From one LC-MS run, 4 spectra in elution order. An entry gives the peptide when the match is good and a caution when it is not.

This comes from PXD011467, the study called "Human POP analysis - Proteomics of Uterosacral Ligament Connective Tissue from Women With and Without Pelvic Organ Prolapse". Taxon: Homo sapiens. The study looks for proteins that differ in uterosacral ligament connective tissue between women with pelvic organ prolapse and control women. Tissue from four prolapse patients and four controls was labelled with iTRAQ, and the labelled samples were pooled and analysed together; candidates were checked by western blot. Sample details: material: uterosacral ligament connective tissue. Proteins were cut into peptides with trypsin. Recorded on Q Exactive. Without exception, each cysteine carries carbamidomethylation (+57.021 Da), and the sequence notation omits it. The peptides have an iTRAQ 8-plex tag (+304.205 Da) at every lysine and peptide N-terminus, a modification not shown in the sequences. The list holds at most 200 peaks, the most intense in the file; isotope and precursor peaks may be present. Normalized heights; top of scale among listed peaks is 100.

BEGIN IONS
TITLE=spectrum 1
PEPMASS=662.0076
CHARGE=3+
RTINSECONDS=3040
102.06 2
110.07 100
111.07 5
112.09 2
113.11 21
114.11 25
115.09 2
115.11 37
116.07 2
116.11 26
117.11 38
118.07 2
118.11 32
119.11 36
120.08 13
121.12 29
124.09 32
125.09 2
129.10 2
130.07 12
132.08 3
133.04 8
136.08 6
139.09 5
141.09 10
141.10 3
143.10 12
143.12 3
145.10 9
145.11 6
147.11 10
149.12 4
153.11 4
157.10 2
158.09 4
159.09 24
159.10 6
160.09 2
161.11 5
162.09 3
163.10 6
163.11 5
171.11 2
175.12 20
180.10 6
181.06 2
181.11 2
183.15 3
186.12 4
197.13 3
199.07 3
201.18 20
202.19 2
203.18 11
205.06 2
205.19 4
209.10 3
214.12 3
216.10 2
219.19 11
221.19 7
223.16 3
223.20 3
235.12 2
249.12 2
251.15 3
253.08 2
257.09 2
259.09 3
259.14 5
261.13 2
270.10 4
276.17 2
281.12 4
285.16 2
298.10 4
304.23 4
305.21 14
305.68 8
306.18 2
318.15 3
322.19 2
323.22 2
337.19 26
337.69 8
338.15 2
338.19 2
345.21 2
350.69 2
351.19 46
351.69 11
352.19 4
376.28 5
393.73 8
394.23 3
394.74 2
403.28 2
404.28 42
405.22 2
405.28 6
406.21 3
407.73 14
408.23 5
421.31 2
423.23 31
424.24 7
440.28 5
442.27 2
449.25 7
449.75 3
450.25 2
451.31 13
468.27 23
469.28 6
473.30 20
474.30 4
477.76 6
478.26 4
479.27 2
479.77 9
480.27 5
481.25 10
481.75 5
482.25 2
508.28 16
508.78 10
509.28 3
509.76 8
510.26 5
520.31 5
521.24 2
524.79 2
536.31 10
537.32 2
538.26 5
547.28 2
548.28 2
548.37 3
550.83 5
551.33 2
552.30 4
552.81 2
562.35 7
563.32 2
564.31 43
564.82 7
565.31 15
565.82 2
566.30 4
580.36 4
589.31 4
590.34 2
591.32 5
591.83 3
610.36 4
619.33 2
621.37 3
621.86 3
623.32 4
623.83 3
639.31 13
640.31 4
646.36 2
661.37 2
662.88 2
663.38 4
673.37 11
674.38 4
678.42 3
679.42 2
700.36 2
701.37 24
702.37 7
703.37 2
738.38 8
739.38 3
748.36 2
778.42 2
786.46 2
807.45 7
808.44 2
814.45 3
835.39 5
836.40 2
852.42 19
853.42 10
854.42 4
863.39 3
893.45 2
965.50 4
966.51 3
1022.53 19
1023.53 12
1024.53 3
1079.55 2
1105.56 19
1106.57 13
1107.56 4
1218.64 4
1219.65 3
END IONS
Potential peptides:
- VCHLM[+15.9949]GINVTDFTR selected as M+1, firm, 99%
Chemical formula: C78[13C]7H139N24[15N]O25S2 | Measured neutral mass: 1983.001 Da (M+1 peak)
Fragment assignments: 175.12 = y1+ +R | 276.17 = y2+ +T | 423.23 = y3+ +F | 538.26 = y4+ +D | 639.31 = y5+ +T | 738.38 = y6+ +V | 852.42 = y7+ +N | 965.50 = y8+ +I | 1022.53 = y9+ +G | 404.28 = b1+ +V | 564.31 = b2+ +C | 701.37 = b3+ +H | 351.19 = b3++ | 814.45 = b4+ +L | 407.73 = b4++ | 481.25 = b5++ +M[+15.9949] | 509.76 = b6++ +G | 566.30 = b7++ +I | 623.32 = b8++ +N | 158.09 = y1-NH3+ | 259.14 = y2-NH3+ | 405.22 = y3-H2O+ | 406.21 = y3-NH3+ | 521.24 = y4-NH3+ | 835.39 = y7-NH3+ | 1105.56 = y10-CH4SO+ | 1218.64 = y11-CH4SO+ | 376.28 = a1+ | 536.31 = a2+ | 673.37 = a3+ | 786.46 = a4+ | 143.12 = int(GI-CO) | 171.11 = int(GI) | 186.12 = int(NV-CO) | 205.06 = int(M[+15.9949]G) | 214.12 = int(NV) | 223.16 = int(HL-CO) | 249.12 = int(FT) | 251.15 = int(HL) | 261.13 = int(LM[+15.9949]) | 270.10 = int(CH-CO) | 285.16 = int(GIN) | 298.10 = int(CH) | 318.15 = int(LM[+15.9949]G) | 110.07 = immonium H | 112.09 = immonium R-NH3 | 133.04 = immonium C(cam) | 113.11 = reporter | 114.11 = reporter | 115.11 = reporter | 116.11 = reporter | 117.11 = reporter | 118.11 = reporter | 119.11 = reporter | 121.12 = reporter | 111.07 = immonium H isotope | 351.69 = b3++ isotope | 352.19 = b3++ 2nd isotope | 405.28 = b1+ isotope | 408.23 = b4++ isotope | 424.24 = y3+ isotope | 481.75 = b5++ isotope | 482.25 = b5++ 2nd isotope | 510.26 = b6++ isotope | 537.32 = a2+ isotope | 565.31 = b2+ isotope | 640.31 = y5+ isotope | 674.38 = a3+ isotope | 702.37 = b3+ isotope | 739.38 = y6+ isotope | 836.40 = y7-NH3+ isotope | 853.42 = y7+ isotope | 854.42 = y7+ 2nd isotope | 966.51 = y8+ isotope | 1023.53 = y9+ isotope | 1024.53 = y9+ 2nd isotope | 1106.57 = y10-CH4SO+ isotope | 1107.56 = y10-CH4SO+ 2nd isotope | 1219.65 = y11-CH4SO+ isotope

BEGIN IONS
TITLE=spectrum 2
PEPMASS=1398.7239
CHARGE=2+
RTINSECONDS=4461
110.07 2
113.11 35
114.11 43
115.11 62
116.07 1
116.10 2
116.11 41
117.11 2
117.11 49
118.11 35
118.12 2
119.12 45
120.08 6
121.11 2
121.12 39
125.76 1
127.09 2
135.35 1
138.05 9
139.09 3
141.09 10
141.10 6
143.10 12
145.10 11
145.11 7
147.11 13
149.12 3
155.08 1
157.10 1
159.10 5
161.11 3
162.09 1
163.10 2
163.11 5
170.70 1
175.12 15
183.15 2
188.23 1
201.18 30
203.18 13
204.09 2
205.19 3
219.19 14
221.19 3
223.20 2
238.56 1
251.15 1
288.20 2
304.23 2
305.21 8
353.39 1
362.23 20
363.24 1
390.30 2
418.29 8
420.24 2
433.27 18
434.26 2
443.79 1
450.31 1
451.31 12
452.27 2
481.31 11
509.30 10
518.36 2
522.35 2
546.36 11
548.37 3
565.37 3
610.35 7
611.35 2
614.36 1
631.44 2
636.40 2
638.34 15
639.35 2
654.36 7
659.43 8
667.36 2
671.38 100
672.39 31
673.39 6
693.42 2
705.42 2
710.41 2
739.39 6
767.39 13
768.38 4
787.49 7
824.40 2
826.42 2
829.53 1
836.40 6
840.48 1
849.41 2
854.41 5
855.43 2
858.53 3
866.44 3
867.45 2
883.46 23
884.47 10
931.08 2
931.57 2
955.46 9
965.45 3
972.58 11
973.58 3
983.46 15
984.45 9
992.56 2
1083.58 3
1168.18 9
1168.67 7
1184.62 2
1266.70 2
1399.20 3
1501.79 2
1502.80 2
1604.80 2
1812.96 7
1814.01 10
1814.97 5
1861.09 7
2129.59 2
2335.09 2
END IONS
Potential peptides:
- GFEESEPLTGFLTTVPDGPTQLR selected as M+1, firm, 99%
Chemical formula: C118[13C]7H195N30[15N]O41 | Measured neutral mass: 2795.433 Da (M+1 peak)
Fragment assignments: 175.12 = y1+ +R | 288.20 = y2+ +L | 614.36 = y5+ +PTQ | 671.38 = y6+ +G | 883.46 = y8+ +PD | 1083.58 = y10+ +TV | 1184.62 = y11+ +T | 1501.79 = y14+ +GFL | 1812.96 = y17+ +PLT | 362.23 = b1+ +G | 509.30 = b2+ +F | 638.34 = b3+ +E | 767.39 = b4+ +E | 854.41 = b5+ +S | 983.46 = b6+ +E | 654.36 = y6-NH3+ | 866.44 = y8-NH3+ | 836.40 = b5-H2O+ | 965.45 = b6-H2O+ | 481.31 = a2+ | 610.35 = a3+ | 739.39 = a4+ | 826.42 = a5+ | 127.09 = int(GP-CO) | 155.08 = int(GP) | 305.21 = intact tag | 113.11 = reporter | 114.11 = reporter | 115.11 = reporter | 116.10 = reporter | 116.11 = reporter | 117.11 = reporter | 117.11 = reporter | 118.11 = reporter | 118.12 = reporter | 119.12 = reporter | 121.11 = reporter | 121.12 = reporter | 611.35 = a3+ isotope | 639.35 = b3+ isotope | 672.39 = y6+ isotope | 673.39 = y6+ 2nd isotope | 867.45 = y8-NH3+ isotope | 884.47 = y8+ isotope | 1502.80 = y14+ isotope

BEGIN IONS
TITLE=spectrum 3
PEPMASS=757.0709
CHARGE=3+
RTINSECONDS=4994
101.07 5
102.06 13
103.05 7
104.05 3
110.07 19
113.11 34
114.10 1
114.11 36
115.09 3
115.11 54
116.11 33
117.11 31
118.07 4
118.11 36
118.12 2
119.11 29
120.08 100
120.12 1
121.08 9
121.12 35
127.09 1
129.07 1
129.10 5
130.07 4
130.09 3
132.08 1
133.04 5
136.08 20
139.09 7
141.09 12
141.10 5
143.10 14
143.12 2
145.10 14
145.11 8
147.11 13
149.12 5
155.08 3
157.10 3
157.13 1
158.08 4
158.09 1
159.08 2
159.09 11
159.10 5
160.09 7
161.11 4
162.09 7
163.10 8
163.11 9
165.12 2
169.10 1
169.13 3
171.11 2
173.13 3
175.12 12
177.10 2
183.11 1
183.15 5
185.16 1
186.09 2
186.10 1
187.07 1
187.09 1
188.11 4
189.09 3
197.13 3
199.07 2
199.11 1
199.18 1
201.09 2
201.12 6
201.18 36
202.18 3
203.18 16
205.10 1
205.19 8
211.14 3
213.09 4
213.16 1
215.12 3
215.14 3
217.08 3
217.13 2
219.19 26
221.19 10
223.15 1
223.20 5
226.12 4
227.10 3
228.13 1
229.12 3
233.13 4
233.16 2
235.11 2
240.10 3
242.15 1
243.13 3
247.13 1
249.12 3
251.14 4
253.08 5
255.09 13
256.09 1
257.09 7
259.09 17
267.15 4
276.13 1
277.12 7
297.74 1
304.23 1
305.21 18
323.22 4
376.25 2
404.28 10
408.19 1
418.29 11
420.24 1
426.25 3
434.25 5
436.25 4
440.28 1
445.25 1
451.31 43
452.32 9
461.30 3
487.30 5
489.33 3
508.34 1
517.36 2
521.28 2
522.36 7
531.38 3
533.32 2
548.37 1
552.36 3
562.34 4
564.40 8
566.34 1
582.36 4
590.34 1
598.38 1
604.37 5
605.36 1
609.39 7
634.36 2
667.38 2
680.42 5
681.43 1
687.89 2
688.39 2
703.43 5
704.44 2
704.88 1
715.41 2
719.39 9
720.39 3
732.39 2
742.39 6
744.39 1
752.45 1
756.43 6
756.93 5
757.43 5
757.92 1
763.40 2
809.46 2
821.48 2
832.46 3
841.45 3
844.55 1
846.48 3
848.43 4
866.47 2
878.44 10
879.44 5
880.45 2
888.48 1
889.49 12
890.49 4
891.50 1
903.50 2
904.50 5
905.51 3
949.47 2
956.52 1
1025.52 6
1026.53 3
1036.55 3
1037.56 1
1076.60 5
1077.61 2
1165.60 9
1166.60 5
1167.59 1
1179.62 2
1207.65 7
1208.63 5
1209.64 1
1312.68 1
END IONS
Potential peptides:
- LADDLGFEFFEASAK selected as M+1, firm, 99%
Chemical formula: C91[13C]14H158N22[15N]2O31 | Measured neutral mass: 2268.191 Da (M+1 peak)
Fragment assignments: 451.31 = y1+ +K | 522.36 = y2+ +A | 609.39 = y3+ +S | 680.42 = y4+ +A | 809.46 = y5+ +E | 956.52 = y6+ +F | 418.29 = b1+ +L | 489.33 = b2+ +A | 604.37 = b3+ +D | 719.39 = b4+ +D | 832.46 = b5+ +L | 889.49 = b6+ +G | 1036.55 = b7+ +F | 1165.60 = b8+ +E | 1312.68 = b9+ +F | 102.06 = immonium E | 305.21 = intact tag | 113.11 = reporter | 114.10 = reporter | 114.11 = reporter | 115.11 = reporter | 116.11 = reporter | 117.11 = reporter | 118.11 = reporter | 118.12 = reporter | 119.11 = reporter | 120.12 = reporter | 121.12 = reporter | 452.32 = y1+ isotope | 681.43 = y4+ isotope | 720.39 = b4+ isotope | 890.49 = b6+ isotope | 891.50 = b6+ 2nd isotope | 1166.60 = b8+ isotope

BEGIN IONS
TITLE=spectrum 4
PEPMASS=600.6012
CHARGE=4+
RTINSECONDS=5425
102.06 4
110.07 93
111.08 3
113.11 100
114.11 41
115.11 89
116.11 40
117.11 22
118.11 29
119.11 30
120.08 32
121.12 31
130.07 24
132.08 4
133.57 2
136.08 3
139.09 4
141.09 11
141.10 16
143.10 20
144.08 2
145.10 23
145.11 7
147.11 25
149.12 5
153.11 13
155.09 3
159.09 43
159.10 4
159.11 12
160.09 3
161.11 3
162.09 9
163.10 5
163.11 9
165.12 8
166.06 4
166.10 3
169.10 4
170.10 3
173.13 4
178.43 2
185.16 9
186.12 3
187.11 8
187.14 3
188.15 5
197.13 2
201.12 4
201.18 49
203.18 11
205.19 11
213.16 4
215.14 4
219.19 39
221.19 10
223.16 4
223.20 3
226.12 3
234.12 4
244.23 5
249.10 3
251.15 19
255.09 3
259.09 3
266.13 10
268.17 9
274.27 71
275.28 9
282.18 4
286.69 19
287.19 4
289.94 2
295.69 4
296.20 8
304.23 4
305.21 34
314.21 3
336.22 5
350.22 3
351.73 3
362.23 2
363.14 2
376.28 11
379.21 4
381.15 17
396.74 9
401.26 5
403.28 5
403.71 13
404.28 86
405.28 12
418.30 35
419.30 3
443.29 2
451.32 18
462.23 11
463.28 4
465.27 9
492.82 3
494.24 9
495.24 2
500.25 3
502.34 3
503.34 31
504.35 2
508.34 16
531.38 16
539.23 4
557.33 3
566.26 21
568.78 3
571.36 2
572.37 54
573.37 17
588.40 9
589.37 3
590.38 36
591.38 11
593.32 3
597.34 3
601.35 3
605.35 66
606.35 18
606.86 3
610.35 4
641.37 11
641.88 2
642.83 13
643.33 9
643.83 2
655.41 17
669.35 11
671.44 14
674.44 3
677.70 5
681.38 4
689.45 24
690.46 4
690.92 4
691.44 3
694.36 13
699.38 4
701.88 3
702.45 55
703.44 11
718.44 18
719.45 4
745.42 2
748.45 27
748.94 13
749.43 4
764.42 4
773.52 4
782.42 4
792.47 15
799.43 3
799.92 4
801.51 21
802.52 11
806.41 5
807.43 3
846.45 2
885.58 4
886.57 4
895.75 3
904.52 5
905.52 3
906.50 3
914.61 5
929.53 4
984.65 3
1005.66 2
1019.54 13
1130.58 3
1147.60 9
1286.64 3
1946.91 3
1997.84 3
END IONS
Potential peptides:
- VVSVLTVLHQDWLN[-17.0265]GK, fair, 75%
- anything else, speculative, 25%
Measured neutral mass: 2398.376 Da
Fragment assignments: 451.32 = y1+ +K | 508.34 = y2+ +G | 605.35 = y3+ +N[-17.0265] | 718.44 = y4+ +L | 904.52 = y5+ +W | 1019.54 = y6+ +D | 1147.60 = y7+ +Q | 642.83 = y8++ +H | 699.38 = y9++ +L | 799.43 = y11++ +TV | 404.28 = b1+ +V | 503.34 = b2+ +V | 590.38 = b3+ +S | 689.45 = b4+ +V | 690.92 = b10++ | 748.45 = b11++ +D | 1130.58 = y7-NH3+ | 572.37 = b3-H2O+ | 671.44 = b4-H2O+ | 885.58 = b6-H2O+ | 984.65 = b7-H2O+ | 376.28 = a1+ | 296.20 = int(VLT-H2O) | 314.21 = int(VLT) | 350.22 = int(VLH) | 379.21 = int(LHQ) | 381.15 = int(HQD) | 494.24 = int(LHQD) | 110.07 = immonium H | 159.09 = immonium W | 305.21 = intact tag | 113.11 = reporter | 114.11 = reporter | 115.11 = reporter | 116.11 = reporter | 117.11 = reporter | 118.11 = reporter | 119.11 = reporter | 121.12 = reporter | 111.08 = immonium H isotope | 405.28 = b1+ isotope | 495.24 = int(LHQD) isotope | 573.37 = b3-H2O+ isotope | 591.38 = b3+ isotope | 606.35 = y3+ isotope | 643.33 = y8++ isotope | 690.46 = b4+ isotope | 905.52 = y5+ isotope